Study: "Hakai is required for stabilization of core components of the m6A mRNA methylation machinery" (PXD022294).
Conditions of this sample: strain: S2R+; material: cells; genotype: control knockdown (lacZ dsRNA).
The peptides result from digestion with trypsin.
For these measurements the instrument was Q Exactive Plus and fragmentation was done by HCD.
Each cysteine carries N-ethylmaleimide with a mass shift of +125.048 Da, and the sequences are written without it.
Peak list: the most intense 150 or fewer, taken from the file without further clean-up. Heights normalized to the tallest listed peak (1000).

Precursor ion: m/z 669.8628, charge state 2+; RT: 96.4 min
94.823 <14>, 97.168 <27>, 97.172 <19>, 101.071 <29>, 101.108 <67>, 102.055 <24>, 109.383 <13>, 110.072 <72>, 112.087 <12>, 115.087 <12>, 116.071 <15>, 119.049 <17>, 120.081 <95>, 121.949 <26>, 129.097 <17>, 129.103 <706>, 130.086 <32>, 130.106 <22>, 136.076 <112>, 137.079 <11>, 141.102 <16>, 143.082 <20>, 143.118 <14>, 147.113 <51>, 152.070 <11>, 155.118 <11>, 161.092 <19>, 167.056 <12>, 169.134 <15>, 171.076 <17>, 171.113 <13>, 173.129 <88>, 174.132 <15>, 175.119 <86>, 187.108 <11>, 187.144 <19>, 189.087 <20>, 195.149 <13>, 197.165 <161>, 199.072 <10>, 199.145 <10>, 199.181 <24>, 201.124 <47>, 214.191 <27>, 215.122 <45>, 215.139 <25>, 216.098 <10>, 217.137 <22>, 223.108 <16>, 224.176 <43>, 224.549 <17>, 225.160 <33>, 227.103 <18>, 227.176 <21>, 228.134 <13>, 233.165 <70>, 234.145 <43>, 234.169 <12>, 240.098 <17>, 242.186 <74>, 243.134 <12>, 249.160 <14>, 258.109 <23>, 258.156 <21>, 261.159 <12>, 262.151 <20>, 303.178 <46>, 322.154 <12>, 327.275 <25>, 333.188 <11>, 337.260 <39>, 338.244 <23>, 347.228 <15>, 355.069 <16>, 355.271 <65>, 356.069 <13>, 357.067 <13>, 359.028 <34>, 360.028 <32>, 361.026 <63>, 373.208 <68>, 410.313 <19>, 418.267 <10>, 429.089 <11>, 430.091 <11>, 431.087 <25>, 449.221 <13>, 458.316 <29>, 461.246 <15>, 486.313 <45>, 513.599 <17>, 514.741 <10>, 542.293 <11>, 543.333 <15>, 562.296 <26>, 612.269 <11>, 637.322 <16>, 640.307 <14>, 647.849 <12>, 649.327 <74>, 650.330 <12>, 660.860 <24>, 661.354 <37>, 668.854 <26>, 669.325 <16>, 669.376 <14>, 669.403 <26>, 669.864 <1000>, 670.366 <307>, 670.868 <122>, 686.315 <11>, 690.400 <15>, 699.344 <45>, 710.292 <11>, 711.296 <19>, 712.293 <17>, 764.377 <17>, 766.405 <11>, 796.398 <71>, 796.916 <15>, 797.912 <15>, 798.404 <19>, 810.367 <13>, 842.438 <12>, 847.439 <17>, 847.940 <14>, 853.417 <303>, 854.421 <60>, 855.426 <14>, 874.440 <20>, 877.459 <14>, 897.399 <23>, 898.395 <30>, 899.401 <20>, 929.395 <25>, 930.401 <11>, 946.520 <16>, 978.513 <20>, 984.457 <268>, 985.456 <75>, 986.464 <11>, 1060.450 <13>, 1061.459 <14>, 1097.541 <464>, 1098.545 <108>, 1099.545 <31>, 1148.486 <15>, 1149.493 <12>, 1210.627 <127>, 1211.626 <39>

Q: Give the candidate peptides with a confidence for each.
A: KILMGFSTQASR (confidence 0.99)

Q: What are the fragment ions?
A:
101.071,Q immonium
101.108,a1
112.087,R-17 immonium
120.081,F immonium
161.092,internal ST-28
171.076,internal ST-18
175.119,y1
189.087,internal ST
199.181,internal IL-28
214.191,a2
224.176,b2-18
225.160,b2-17
227.176,internal IL
242.186,b2
262.151,y2
327.275,a3
333.188,y3
337.260,b3-18
338.244,b3-17
355.271,b3
449.221,internal LMGF
458.316,a4
461.246,y4
486.313,b4
543.333,b5
562.296,y5
649.327,y6
650.330,y6 iso1
660.860,precursor-18^2+
661.354,precursor-17^2+
669.864,precursor^2+
670.366,precursor^2+ iso1
670.868,precursor^2+ iso2
690.400,b6
796.398,y7
853.417,y8
854.421,y8 iso1
855.426,y8 iso2
984.457,y9
985.456,y9 iso1
986.464,y9 iso2
1097.541,y10
1098.545,y10 iso1
1099.545,y10 iso2
1210.627,y11
1211.626,y11 iso1

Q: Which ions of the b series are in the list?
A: b2, b3, b4, b5 and b6.

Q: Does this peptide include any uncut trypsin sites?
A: Cleavage was missed after K1, for a total of 1.